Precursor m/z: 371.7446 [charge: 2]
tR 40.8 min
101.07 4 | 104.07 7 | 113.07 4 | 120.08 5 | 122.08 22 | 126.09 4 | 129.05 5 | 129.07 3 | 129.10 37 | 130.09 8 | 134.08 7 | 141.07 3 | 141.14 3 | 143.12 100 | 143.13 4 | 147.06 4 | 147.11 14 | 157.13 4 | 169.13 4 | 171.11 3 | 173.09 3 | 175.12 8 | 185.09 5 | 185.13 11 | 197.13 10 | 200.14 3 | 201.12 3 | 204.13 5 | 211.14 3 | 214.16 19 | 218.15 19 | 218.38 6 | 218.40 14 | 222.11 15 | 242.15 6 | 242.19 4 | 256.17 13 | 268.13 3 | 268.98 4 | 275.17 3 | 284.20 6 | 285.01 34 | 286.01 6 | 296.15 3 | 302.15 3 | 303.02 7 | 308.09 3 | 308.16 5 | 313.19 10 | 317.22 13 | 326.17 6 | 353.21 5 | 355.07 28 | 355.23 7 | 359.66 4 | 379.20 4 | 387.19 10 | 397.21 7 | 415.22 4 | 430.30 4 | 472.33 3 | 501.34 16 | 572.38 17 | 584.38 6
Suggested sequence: (cam)-LAAIVAK (0.90)
PTMs: carbamidomethylation on the N-terminus
Formula: C34H63N9O9
Error: -0.3 ppm
Protein: Large ribosomal subunit protein uL13 (RPL13A, P40429)
Protein positions: 19-25
Precursor neutral mass: 741.475 Da
Fragment ions:
101.07 4 <?> | 104.07 7 <?> | 113.07 4 <?> | 120.08 5 <?> | 122.08 22 <?> | 126.09 4 <?> | 129.05 5 <?> | 129.07 3 <?> | 129.10 37 <y1-H2O> | 130.09 8 <y1-NH3> | 134.08 7 <?> | 141.07 3 <?> | 141.14 3 <?> | 143.12 100 <a1> | 143.13 4 <?> | 147.06 4 <?> | 147.11 14 <y1> | 157.13 4 <?> | 169.13 4 <?> | 171.11 3 <b1> | 173.09 3 <?> | 175.12 8 <?> | 185.09 5 <?> | 185.13 11 <?> | 197.13 10 <?> | 200.14 3 <y2-H2O> | 201.12 3 <y2-NH3> | 204.13 5 <?> | 211.14 3 <?> | 214.16 19 <a2> | 218.15 19 <y2> | 218.38 6 <?> | 218.40 14 <?> | 222.11 15 <?> | 242.15 6 <b2> | 242.19 4 <?> | 256.17 13 <internal AAI> | 268.13 3 <?> | 268.98 4 <?> | 275.17 3 <?> | 284.20 6 <internal AIV> | 285.01 34 <?> | 286.01 6 <?> | 296.15 3 <?> | 302.15 3 <?> | 303.02 7 <?> | 308.09 3 <?> | 308.16 5 <?> | 313.19 10 <b3> | 317.22 13 <y3> | 326.17 6 <?> | 353.21 5 <?> | 355.07 28 <?> | 355.23 7 <internal AAIV> | 359.66 4 <?> | 379.20 4 <?> | 387.19 10 <?> | 397.21 7 <?> | 415.22 4 <?> | 430.30 4 <y4> | 472.33 3 <?> | 501.34 16 <y5> | 572.38 17 <y6> | 584.38 6 <?>

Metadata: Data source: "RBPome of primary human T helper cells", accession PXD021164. This one is from Homo sapiens. Enzyme: trypsin. Precursors were fragmented using HCD; instrument: Q Exactive HF.